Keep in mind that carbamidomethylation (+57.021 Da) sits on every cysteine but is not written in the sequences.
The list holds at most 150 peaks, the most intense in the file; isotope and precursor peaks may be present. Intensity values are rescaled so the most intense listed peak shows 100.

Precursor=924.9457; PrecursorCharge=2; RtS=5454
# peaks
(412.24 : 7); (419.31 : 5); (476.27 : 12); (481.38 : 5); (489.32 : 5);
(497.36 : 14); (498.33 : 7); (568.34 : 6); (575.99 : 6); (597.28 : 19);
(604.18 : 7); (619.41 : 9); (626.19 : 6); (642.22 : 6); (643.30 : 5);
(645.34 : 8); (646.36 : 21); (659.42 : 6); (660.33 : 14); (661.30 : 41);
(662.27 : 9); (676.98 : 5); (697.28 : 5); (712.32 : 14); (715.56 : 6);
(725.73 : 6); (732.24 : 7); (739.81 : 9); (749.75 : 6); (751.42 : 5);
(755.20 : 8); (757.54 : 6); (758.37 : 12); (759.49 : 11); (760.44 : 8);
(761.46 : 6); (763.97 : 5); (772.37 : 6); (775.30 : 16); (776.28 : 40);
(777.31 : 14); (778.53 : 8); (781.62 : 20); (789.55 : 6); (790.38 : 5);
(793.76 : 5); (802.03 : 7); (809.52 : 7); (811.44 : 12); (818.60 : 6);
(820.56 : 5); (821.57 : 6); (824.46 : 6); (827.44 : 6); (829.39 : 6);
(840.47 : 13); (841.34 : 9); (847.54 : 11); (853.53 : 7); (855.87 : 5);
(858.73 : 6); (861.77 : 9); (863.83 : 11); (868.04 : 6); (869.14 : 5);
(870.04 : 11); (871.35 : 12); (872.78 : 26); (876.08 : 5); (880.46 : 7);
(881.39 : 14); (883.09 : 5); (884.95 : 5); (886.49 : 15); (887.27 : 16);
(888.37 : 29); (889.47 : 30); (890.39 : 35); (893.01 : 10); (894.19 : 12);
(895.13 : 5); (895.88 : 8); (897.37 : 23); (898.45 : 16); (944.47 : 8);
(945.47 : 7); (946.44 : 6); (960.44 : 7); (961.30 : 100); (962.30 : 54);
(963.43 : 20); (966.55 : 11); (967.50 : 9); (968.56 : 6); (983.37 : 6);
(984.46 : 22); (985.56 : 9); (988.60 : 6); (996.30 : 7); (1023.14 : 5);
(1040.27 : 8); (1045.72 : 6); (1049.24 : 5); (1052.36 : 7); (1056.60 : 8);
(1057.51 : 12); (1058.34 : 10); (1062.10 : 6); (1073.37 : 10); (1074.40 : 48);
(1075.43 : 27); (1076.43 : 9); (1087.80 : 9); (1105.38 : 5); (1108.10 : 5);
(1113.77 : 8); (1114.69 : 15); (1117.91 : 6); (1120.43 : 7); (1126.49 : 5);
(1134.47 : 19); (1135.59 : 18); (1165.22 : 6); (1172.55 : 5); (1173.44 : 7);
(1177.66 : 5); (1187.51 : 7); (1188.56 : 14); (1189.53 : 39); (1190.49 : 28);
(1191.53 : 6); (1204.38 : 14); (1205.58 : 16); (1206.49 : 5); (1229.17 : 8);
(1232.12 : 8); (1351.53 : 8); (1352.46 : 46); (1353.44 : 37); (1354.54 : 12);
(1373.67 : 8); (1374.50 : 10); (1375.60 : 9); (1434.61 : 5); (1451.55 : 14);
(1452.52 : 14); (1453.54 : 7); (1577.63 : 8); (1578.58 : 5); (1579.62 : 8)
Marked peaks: y4 476.27 | y5 +Q 604.18 | y6 +G 661.30 | y7 +D 776.28 | y9 +GQ 961.30 | y10 +L 1074.40 | y11 +D 1189.53 | y12 +Y 1352.46 | y13 +V 1451.55 | y14 +Q 1579.62 | b5 497.36 | b6 +Y 660.33 | b7 +D 775.30 | b8 +L 888.37 | b9 +G 945.47 | b10 +Q 1073.37 | b11 +D 1188.56 | b13 +GQ 1373.67 | b15 +GM[Oxidation] 1577.63 | y13-NH3 1434.61 | b6-H2O 642.22 | b7-NH3 758.37 | b8-NH3 871.35 | y6 isotope 662.27 | y7 isotope 777.31 | y9 isotope 962.30 | y10 isotope 1075.43 | y11 isotope 1190.49 | y12 isotope 1353.44 | y13 isotope 1452.52 | b15 isotope 1578.58
ID: GVIQVYDLGQDGQGM[Oxidation]SR[Label:13C(6)15N(4)] 0.99
Elemental formula: C70[13C]6H123N19[15N]4O28S
Precursor mass error: +3.1 ppm
Explained intensity: 39%
Protein: Nuclear pore complex protein Nup155 (NUP155, O75694)
Precursor neutral mass: 1847.877 Da

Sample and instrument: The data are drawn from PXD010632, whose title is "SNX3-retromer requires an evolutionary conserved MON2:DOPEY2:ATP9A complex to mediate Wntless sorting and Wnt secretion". Sample organism: Homo sapiens. The study identifies interaction partners of the retromer-associated sorting nexin SNX3 in human cells to understand how SNX3-retromer sorts the Wnt chaperone Wntless. GFP, GFP-SNX3 and GFP-SNX12 expressing RPE-1 cells were SILAC-labelled, immunoisolated with GFP traps, pooled and analysed together in one multiplexed LC-MS/MS dataset. Sample conditions: strain: RPE-1; material: cell lysate; extract: GFP nanotrap immunoprecipitation; silac channels: GFP (light), GFP-SNX3 (medium), GFP-SNX12 (heavy). Cleavage enzyme: trypsin. Fragmentation by CID; spectra measured on LTQ Orbitrap Velos. Low-resolution MS/MS; allow 0.5 m/z on fragment masses.